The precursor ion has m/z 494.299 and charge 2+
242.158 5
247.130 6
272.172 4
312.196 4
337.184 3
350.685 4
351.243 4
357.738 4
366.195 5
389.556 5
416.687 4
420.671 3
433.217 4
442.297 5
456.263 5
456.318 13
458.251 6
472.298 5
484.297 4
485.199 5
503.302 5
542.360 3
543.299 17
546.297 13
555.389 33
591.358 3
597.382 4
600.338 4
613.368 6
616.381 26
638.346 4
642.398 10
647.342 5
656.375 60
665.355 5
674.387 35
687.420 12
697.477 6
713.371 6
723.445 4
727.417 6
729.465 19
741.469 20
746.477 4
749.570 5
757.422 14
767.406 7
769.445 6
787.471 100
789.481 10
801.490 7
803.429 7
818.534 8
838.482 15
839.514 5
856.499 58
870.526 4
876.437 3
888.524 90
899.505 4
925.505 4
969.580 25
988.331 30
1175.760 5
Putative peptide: VTIKLWDI (confidence 0.50) or VTIKIWDI (confidence 0.50)
Interpreted peaks (first sequence):
- y2, 247.13
- y3, 433.22
- b4, 442.30
- internal-TIKL, 456.32
- internal-KLWD, 543.30
- y4, 546.30
- b5, 555.39
- y5-H2O, 656.38
- y5, 674.39
- b6-H2O, 723.45
- b6, 741.47
- y6, 787.47
- b7-H2O, 838.48
- b7, 856.50
- y7-H2O, 870.53
- y7, 888.52

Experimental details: Source species: Homo sapiens. The peptides went into the measurement without being digested by a protease. Measured on timsTOF SCP.